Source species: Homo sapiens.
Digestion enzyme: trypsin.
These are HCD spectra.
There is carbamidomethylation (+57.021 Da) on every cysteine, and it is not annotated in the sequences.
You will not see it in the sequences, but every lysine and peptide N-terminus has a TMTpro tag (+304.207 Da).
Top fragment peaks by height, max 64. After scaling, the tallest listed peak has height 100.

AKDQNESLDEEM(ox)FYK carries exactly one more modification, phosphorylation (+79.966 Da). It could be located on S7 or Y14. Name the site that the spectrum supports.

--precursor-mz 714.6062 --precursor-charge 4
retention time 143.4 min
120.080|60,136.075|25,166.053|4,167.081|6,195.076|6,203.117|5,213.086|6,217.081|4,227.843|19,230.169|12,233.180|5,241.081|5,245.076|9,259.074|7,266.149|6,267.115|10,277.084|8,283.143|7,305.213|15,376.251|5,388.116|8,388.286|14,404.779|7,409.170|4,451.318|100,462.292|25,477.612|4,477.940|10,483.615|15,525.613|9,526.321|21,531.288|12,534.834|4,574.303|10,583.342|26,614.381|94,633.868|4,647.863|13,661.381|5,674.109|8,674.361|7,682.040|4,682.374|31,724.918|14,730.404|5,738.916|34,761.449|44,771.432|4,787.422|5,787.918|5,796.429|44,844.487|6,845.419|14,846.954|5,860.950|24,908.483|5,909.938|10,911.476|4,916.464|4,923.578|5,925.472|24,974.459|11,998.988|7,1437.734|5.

With the modification on S7 there is a fit to y2 at 614.381, y3 at 761.449 and b9^2 at 845.419; with it on Y14 there is not. The peptide is AKDQNES(ph)LDEEM(ox)FYK, with the modification on S7.

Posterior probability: 0.99
Fragment matches:
120.080,imm. F
136.075,imm. Y
217.081,DE-CO internal
245.076,DE internal
259.074,EM(ox)-H2O internal
277.084,EM(ox) internal
305.213,intact tag
376.251,b1
404.779,b2^2
451.318,y1
462.292,b3^2
526.321,b4^2
583.342,b5^2
614.381,y2
647.863,b6^2
682.374,b7-H3PO4^2
738.916,b8-H3PO4^2
761.449,y3
796.429,b9-H3PO4^2
844.487,y4-CH4SO
845.419,b9^2
860.950,b10-H3PO4^2
908.483,y4
909.938,b10^2
923.578,b3
925.472,b11-H3PO4^2
974.459,b11^2
998.988,b12-H3PO4^2